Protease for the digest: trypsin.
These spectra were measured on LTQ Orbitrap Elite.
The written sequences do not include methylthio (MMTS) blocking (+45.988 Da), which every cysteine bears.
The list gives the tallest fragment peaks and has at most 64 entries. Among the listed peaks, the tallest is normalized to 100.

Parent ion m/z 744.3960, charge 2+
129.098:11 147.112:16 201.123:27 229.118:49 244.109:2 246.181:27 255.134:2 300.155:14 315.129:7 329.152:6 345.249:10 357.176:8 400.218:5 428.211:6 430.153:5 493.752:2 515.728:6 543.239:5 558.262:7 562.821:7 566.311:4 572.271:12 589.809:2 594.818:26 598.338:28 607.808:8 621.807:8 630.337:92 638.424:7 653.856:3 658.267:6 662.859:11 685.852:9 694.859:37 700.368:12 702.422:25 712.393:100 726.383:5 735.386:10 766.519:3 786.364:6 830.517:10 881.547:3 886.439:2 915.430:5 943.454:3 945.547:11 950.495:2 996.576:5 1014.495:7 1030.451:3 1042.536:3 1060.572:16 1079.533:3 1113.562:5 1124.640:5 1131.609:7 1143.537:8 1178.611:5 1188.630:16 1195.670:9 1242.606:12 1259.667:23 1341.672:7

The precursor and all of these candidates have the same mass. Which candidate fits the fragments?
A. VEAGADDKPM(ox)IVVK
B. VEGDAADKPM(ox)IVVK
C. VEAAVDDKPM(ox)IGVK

Best fit: A

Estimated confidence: confident
Matched peaks:
y1	147.112
a2	201.123
b2	229.118
y2	246.181
b3	300.155
internal AGAD	315.129
y3	345.249
b4	357.176
a5	400.218
b5	428.211
b10++	515.728
b6	543.239
y11-CH4SO++	562.821
y10++	566.311
b11++	572.271
y11++	594.818
y12-CH4SO++	598.338
b12++	621.807
y12++	630.337
y6-CH4SO	638.424
b7	658.267
y13-CH4SO++	662.859
y13-H2O++	685.852
y13++	694.859
y6	702.422
p-CH4SO++	712.393
p-H2O++	735.386
y7-CH4SO	766.519
b8	786.364
y7	830.517
y8-CH4SO	881.547
y8	945.547
y9-CH4SO	996.576
b10	1030.451
y9	1060.572
b11-CH4SO	1079.533
y10	1131.609
b11	1143.537
b12-CH4SO	1178.611
y11	1188.630
y12-CH4SO	1195.670
b12	1242.606
y12	1259.667
b13	1341.672